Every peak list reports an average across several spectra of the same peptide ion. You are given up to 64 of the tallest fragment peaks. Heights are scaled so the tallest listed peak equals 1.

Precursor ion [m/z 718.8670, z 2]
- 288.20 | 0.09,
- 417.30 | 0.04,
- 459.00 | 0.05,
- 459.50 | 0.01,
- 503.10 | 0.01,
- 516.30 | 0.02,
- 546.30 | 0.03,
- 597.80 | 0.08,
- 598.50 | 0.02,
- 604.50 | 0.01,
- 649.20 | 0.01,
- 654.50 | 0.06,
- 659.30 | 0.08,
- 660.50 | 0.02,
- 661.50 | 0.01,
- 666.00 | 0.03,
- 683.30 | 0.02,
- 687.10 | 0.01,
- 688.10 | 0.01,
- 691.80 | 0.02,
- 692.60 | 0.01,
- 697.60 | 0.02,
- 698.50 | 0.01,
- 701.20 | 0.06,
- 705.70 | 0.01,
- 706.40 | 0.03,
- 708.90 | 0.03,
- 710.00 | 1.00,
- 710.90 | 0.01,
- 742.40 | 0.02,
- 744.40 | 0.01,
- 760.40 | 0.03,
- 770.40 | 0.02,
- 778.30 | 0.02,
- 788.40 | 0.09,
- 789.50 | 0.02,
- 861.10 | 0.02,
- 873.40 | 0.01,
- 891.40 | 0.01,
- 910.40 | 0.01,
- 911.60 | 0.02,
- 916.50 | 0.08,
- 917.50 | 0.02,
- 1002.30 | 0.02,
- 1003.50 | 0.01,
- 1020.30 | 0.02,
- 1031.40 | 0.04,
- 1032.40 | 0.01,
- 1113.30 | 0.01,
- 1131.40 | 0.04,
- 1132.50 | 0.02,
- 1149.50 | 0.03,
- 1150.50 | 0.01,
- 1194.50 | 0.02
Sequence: ELYDKELEEIR (0.99)
Matched intensity: 74%; From protein: Probable ketol-acid reductoisomerase, mitochondrial (ilv5, P78827); Order not shown by the fragments: I10-R11
Annotation: 288.20: y2 | 417.30: y3 | 546.30: y4 | 597.80: y9 2+ | 654.50: y10 2+ | 659.30: y5 | 710.00: precursor-H2O 2+ | 760.40: b6-H2O | 770.40: y6-H2O | 778.30: b6 | 788.40: y6 | 789.50: y6 iso1 | 891.40: b7 | 916.50: y7 | 917.50: y7 iso1 | 1031.40: y8 | 1032.40: y8 iso1 | 1131.40: b9-H2O | 1149.50: b9 | 1150.50: b9 iso1 | 1194.50: y9

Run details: The sample was prepared from Schizosaccharomyces pombe. Fragmentation by CID. Fragment m/z values are accurate only to about 0.5.